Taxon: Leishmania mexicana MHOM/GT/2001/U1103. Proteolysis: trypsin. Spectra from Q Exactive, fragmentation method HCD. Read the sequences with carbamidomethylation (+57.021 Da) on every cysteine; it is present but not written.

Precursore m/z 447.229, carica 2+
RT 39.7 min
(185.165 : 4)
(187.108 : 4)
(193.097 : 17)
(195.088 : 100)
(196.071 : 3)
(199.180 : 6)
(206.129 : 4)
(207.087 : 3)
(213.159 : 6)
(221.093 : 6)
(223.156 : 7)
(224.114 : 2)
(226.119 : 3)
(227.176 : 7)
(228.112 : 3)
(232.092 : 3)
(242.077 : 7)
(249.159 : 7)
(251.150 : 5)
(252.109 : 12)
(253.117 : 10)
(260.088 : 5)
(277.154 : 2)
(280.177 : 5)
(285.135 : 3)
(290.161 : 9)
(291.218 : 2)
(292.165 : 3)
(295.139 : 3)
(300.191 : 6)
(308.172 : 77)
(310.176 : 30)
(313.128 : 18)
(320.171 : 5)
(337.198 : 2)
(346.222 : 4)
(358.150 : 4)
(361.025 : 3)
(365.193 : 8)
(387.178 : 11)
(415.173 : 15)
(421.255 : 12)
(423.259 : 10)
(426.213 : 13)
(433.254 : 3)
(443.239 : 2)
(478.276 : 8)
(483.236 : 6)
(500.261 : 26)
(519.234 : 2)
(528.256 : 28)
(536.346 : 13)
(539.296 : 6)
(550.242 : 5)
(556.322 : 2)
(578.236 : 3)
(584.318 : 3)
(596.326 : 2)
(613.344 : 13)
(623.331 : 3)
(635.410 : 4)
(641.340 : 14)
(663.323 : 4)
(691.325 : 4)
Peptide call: GHILYGYA (confidence 99%)
Formula: C43H60N10O11; Matched intensity: 40%; Precursor neutral mass: 892.443 Da
Labelled peaks: {"195.088": "b2", "253.117": "y2", "280.177": "a3", "290.161": "b3-H2O", "308.172": "b3", "421.255": "b4", "556.322": "a5", "584.318": "b5", "613.344": "a6", "623.331": "b6-H2O", "641.340": "b6"}
Probable co-eluting peptide: DGSVLLYK (2+), giving b3 260.088, y2 310.176, y3 423.259, y4 536.346, y5 635.410